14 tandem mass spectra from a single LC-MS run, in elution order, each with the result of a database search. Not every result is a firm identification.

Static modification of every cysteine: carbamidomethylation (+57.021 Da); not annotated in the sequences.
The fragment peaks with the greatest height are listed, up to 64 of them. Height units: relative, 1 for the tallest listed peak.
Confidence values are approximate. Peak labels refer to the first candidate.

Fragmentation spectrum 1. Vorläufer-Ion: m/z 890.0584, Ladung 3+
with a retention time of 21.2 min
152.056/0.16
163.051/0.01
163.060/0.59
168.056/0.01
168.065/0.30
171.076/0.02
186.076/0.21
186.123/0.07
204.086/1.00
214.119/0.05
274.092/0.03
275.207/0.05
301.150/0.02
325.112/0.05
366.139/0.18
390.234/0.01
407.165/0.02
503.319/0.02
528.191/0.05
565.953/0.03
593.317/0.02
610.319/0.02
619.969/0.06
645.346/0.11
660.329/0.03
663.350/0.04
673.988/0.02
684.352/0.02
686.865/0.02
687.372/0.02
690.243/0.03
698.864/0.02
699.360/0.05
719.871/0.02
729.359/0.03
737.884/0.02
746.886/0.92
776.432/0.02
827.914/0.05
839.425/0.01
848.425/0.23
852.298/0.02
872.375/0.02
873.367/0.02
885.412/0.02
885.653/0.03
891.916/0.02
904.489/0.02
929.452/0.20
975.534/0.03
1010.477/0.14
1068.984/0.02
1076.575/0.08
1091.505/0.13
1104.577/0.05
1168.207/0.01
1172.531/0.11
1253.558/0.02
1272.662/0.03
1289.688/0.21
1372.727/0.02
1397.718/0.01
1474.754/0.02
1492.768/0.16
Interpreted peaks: y2 (275.207) | y3 (390.234) | y4 (503.319) | y5 (663.350) | y6 (776.432) | y7 (904.489) | y8 (975.534) | y9 (1076.575) | b2 (214.119) | b6-NH3 (610.319) | a2 (186.123) | HexNAc-2H2O (168.065) | HexNAc-H2O (186.076) | HexNAc (204.086) | HexHexNAc (366.139) | Hex2HexNAc (528.191) | Y2+++ (565.953) | Y3+++ (619.969) | Y4+++ (673.988) | Y1++ (746.886) | Y2++ (848.425) | Y3++ (929.452) | Y4++ (1010.477) | Y5++ (1091.505) | Y0 (1289.688) | Y1 (1492.768) | int(TAQ) (301.150)
Peptide: N[+1378.4757]VTAQICIDKK
Conf.: 0.90
Molecular formula: C106H182N18O58S | Error: -1.2 ppm | Share of listed intensity explained: 71% | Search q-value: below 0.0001 | Observed mass: 2667.153 Da

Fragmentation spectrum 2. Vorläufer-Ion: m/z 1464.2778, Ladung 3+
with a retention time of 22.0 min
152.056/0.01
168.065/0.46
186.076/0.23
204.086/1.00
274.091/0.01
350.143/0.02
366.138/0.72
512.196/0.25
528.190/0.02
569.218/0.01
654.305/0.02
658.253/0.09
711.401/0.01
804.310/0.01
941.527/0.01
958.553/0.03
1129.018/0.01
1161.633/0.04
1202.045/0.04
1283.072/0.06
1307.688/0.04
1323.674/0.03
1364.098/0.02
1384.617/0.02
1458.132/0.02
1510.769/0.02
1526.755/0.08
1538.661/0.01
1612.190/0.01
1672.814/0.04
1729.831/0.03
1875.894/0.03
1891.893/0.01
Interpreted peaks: none made
Peptide: none found
Observed mass: 4389.812 Da

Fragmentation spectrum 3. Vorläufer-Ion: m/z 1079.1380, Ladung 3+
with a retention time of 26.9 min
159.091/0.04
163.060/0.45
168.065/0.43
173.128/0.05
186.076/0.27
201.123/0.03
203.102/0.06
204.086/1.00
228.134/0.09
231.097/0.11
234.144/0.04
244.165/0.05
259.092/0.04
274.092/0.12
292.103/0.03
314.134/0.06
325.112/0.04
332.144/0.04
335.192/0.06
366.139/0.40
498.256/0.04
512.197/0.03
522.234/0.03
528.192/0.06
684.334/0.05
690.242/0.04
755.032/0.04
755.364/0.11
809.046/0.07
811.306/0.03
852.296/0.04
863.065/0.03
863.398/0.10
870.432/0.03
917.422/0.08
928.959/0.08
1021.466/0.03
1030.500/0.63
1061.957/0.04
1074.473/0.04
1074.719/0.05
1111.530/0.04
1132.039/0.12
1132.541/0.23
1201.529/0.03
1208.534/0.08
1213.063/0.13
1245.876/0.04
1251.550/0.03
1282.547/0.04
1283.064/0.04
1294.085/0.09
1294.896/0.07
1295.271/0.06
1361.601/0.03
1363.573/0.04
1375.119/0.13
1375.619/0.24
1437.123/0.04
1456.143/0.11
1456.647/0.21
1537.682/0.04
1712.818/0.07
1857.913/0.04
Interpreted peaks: y2 (234.144) | y3 (335.192) | y4 (498.256) | y5 (684.334) | y7 (870.432) | b2 (228.134) | HexNAc-2H2O (168.065) | HexNAc-H2O (186.076) | HexNAc (204.086) | HexHexNAc (366.139) | Hex2HexNAc (528.192) | Y2+++ (755.032) | Y3+++ (809.046) | Y4+++ (863.065) | Y0++ (928.959) | Y1++ (1030.500) | Y2++ (1132.039) | Y3++ (1213.063) | Y4++ (1294.085) | Y5++ (1375.119) | int(TT) (203.102) | immonium W (159.091) | Y2++ M+1 (1132.541) | Y5++ M+1 (1375.619)
Peptide: VQWEKNTTSVWYTSK, glycosylated (about 1378 Da of glycan, composition uncertain)
Conf.: 0.90
Observed mass: 3234.392 Da

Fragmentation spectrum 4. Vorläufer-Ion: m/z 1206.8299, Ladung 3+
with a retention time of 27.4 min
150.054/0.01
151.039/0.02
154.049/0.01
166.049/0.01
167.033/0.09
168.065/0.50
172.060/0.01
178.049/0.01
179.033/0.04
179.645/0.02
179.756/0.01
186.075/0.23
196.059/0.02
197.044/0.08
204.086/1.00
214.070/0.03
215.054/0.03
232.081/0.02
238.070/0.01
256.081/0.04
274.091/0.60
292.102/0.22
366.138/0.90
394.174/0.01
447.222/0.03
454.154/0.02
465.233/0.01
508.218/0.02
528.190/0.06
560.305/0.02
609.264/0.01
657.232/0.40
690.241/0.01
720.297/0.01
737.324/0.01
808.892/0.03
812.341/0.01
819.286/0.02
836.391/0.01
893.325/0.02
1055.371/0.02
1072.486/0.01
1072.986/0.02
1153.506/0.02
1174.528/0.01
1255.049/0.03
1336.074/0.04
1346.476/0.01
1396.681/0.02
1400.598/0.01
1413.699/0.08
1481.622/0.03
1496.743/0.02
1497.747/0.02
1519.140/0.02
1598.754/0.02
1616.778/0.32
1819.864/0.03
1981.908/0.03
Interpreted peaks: y3 (394.174) | y4 (508.218) | y5 (609.264) | y6 (737.324) | y7 (836.391) | b4 (465.233) | y6-NH3 (720.297) | b4-H2O (447.222) | b5-H2O (560.305) | HexNAc-2H2O (168.065) | HexNAc-H2O (186.075) | HexNAc (204.086) | NeuAc-H2O (274.091) | NeuAc (292.102) | HexHexNAc (366.138) | Hex2HexNAc (528.190) | HexHexNAcNeuAc (657.232) | Y1++ (808.892) | Y4++ (1072.486) | Y5++ (1153.506) | Y0 (1413.699) | Y1 (1616.778) | Y2 (1819.864) | Y3 (1981.908) | Y4++ M+1 (1072.986)
Peptide: ITYSIVQTN[+2204.7724]CSK
Conf.: 0.90
Molecular formula: C144H236N22O82S | Error: -0.4 ppm | Share of listed intensity explained: 85% | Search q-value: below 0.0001 | Observed mass: 3617.468 Da

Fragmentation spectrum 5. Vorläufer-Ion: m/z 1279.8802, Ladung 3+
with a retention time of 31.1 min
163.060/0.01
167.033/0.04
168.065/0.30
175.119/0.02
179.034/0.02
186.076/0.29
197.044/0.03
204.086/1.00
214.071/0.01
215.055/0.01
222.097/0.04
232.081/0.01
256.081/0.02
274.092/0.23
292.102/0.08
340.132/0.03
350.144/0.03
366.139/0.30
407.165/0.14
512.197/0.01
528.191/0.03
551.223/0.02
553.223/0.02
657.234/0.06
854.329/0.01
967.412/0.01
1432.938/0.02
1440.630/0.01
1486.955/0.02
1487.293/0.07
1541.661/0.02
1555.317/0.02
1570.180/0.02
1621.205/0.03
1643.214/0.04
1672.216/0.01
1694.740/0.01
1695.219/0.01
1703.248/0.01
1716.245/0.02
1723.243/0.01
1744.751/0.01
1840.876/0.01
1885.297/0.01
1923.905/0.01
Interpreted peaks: none made
Peptide: no reliable match
Observed mass: 3836.619 Da

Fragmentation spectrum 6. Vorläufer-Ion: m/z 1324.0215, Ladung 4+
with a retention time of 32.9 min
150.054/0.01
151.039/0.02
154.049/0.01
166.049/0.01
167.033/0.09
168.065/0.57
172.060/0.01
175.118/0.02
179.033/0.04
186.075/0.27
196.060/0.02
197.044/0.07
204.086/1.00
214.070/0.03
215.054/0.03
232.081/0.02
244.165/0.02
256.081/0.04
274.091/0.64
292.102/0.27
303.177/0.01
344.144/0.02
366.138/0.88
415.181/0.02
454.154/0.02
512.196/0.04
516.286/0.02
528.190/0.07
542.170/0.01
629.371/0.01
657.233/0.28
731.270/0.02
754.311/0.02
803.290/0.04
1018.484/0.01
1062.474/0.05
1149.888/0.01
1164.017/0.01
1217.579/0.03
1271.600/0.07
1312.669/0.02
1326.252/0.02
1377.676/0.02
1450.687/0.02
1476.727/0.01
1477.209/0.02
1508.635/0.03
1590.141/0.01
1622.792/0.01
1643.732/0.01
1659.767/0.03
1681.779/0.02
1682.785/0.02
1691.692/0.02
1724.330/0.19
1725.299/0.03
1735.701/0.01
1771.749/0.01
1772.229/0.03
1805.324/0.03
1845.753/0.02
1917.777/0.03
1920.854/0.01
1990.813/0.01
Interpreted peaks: y1 (175.118) | y2 (303.177) | y4 (516.286) | y5 (629.371) | HexNAc-2H2O (168.065) | HexNAc-H2O (186.075) | HexNAc (204.086) | NeuAc-H2O (274.091) | NeuAc (292.102) | HexHexNAc (366.138) | HexHexNAcFuc (512.196) | Hex2HexNAc (528.190) | HexHexNAcNeuAc (657.233) | Y1++ (1062.474) | Y2++ (1164.017) | Y0 (1920.854)
Peptide: QNQCFYNSSYLNVQR plus an N-glycan of composition HexNAc6Hex7Fuc1NeuAc3 (+3372.190 Da), site not determined
Conf.: 0.90
Observed mass: 5292.057 Da

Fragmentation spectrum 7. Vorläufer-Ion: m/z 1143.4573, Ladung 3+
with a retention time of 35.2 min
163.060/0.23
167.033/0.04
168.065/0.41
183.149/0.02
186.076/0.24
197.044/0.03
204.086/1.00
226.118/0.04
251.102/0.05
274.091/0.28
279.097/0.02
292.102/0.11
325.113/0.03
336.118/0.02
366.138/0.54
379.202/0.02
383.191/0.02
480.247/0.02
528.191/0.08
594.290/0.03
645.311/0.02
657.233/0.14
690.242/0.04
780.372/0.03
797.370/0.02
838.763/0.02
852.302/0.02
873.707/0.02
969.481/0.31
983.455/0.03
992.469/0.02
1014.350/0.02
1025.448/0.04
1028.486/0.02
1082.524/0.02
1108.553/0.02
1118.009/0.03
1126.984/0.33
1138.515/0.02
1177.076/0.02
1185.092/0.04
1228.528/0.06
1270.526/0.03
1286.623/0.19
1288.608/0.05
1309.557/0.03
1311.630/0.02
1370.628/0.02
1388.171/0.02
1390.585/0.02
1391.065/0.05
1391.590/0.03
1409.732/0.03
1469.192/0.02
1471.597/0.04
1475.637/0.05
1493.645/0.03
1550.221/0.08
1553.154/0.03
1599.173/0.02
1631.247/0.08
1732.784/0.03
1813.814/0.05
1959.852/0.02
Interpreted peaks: y3 (379.202) | y4 (480.247) | y5 (594.290) | y6 (780.372) | y9 (1108.553) | y11 (1370.628) | b2 (279.097) | b3 (336.118) | b11 (1270.526) | a2 (251.102) | HexNAc-2H2O (168.065) | HexNAc-H2O (186.076) | HexNAc (204.086) | HexHexNAc (366.138) | Hex2HexNAc (528.191) | Y0++ (1025.448) | Y1++ (1126.984) | Y2++ (1228.528) | Y3++ (1309.557) | Y4++ (1390.585) | Y5++ (1471.597)
Peptide: DYGSQEDFTQVWNTTMK plus an N-glycan near 1378 Da; its composition is open
Conf.: 0.90
Observed mass: 3427.350 Da

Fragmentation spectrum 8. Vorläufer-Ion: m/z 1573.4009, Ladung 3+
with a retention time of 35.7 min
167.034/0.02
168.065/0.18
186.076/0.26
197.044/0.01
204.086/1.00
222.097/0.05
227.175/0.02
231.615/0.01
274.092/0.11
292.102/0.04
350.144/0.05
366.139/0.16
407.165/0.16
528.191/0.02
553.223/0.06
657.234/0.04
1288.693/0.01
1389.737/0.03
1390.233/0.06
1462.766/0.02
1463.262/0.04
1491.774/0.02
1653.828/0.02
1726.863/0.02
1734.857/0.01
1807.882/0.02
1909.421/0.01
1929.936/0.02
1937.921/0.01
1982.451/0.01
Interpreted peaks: none made
Peptide: no reliable match
Observed mass: 4717.181 Da

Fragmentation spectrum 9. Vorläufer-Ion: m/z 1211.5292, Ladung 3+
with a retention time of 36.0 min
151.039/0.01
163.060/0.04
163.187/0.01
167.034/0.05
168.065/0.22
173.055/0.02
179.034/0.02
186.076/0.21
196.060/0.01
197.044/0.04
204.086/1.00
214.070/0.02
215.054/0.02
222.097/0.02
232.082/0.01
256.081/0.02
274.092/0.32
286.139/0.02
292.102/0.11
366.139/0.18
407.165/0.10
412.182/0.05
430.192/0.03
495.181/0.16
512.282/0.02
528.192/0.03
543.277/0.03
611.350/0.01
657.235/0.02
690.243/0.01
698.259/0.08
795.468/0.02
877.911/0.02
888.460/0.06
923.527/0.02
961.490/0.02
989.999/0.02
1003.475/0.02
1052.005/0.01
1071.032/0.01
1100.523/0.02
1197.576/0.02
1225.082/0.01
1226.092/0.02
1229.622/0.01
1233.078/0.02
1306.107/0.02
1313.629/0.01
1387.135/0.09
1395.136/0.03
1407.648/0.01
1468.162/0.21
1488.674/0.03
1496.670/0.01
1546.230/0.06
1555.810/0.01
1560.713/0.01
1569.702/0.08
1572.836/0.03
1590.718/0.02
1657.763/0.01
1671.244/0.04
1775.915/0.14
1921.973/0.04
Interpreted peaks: y4 (512.282) | y5 (611.350) | y7 (795.468) | y8 (923.527) | HexNAc-2H2O (168.065) | HexNAc-H2O (186.076) | HexNAc (204.086) | NeuAc-H2O (274.092) | NeuAc (292.102) | HexHexNAc (366.139) | Hex2HexNAc (528.192) | HexHexNAcNeuAc (657.235) | Y1++ (888.460) | Y1+Fuc++ (961.490) | Y2++ (989.999) | Y3++ (1071.032) | Y5++ (1233.078) | Y0 (1572.836) | Y1 (1775.915) | Y1+Fuc (1921.973)
Peptide: TN[+2059.7349]STFVQALVEHVK
Conf.: 0.90
Molecular formula: C149H242N24O79 | Error: +0.0 ppm | Share of listed intensity explained: 62% | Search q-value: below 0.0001 | Observed mass: 3631.566 Da

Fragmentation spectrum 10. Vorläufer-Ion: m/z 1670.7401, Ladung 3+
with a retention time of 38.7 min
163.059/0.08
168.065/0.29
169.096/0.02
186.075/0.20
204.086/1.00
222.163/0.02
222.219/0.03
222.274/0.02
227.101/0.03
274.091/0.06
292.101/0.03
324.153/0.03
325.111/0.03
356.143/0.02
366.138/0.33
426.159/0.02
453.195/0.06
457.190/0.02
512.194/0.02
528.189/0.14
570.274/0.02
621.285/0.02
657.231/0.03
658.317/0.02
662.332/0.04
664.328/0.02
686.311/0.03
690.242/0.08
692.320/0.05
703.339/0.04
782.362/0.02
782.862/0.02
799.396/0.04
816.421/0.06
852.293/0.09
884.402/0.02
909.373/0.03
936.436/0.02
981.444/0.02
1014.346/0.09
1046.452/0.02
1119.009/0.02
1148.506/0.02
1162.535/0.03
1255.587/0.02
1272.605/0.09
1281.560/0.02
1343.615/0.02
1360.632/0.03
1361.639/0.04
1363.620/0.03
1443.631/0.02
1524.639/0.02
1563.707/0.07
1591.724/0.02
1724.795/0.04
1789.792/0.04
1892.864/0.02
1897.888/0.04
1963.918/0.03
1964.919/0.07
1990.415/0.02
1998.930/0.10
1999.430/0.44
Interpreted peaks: none made
Peptide: none found
Observed mass: 5009.198 Da

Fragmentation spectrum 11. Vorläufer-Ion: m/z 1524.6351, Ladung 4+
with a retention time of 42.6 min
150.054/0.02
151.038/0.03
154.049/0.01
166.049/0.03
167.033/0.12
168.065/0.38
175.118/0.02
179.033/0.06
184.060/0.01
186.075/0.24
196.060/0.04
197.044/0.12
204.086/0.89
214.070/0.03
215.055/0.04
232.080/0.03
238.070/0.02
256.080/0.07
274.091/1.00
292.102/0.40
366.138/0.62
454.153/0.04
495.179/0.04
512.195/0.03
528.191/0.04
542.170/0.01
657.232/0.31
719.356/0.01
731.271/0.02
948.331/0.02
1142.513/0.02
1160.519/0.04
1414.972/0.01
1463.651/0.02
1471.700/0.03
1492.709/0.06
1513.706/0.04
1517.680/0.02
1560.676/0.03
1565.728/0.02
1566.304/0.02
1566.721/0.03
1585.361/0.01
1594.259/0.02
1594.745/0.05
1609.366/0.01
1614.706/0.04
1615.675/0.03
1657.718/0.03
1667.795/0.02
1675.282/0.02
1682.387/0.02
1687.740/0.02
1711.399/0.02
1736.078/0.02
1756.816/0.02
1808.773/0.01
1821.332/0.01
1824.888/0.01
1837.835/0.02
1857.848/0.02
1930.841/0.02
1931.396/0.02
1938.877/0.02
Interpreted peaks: none made
Peptide: no confident match
Observed mass: 6094.511 Da

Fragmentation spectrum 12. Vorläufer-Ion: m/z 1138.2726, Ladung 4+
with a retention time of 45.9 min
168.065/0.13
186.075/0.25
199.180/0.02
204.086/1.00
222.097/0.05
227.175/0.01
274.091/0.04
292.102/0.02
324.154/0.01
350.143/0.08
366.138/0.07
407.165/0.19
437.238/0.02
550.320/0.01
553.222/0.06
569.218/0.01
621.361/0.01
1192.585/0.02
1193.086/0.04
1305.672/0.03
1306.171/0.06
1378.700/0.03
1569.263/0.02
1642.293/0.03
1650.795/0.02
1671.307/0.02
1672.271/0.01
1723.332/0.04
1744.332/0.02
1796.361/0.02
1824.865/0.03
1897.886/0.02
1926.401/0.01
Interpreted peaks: none made
Peptide: unidentified
Observed mass: 4549.061 Da

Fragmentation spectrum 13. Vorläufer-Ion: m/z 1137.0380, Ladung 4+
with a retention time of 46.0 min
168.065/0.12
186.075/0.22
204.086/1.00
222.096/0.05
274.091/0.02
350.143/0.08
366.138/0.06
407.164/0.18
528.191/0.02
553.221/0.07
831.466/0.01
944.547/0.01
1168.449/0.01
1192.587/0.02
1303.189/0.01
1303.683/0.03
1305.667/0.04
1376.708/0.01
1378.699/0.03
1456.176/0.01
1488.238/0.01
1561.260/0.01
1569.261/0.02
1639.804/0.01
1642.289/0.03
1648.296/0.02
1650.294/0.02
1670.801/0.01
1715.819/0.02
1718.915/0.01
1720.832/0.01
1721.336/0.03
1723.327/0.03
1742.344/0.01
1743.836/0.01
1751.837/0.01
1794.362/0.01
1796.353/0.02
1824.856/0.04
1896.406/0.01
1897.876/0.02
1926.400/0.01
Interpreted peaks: none made
Peptide: unidentified
Observed mass: 4544.123 Da

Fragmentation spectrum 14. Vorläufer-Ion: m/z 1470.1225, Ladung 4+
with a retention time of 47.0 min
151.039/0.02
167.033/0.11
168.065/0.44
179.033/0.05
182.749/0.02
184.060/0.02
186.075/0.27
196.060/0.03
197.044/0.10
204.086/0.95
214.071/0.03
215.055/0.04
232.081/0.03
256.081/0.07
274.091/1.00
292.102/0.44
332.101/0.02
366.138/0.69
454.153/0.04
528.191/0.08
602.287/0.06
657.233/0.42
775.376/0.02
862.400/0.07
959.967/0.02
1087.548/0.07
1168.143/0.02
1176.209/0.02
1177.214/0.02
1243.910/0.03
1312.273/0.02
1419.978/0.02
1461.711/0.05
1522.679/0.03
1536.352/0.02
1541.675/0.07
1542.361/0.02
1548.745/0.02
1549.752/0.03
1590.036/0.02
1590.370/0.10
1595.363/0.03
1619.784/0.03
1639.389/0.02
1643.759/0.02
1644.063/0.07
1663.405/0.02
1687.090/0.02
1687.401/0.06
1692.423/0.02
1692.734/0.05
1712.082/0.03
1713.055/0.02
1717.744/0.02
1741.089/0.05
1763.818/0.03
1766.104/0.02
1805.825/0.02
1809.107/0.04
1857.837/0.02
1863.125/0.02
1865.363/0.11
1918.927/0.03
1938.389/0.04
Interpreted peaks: y5 (602.287) | y7 (862.400) | y9 (1087.548) | y12 (1461.711) | y13 (1548.745) | y14 (1619.784) | y17 (1918.927) | y17++ (959.967) | b3 (332.101) | HexNAc-2H2O (168.065) | HexNAc-H2O (186.075) | HexNAc (204.086) | NeuAc-H2O (274.091) | NeuAc (292.102) | HexHexNAc (366.138) | Hex2HexNAc (528.191) | HexHexNAcNeuAc (657.233) | Y0+++ (1176.209) | Y1+++ (1243.910) | Y0++ (1763.818) | Y1++ (1865.363) | Y1+Fuc++ (1938.389) | y13 M+1 (1549.752)
Peptide: NCGVN[+2350.8304]CSGDVFTALIGEIASPNYPKPYPENSR
Conf.: 0.90
Molecular formula: C242H378N48O116S2 | Error: +0.2 ppm | Share of listed intensity explained: 77% | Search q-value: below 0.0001 | Observed mass: 5876.461 Da

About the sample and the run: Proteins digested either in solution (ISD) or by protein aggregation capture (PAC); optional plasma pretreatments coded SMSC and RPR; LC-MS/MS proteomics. Digestion of the proteins employed trypsin. Fragmentation by HCD.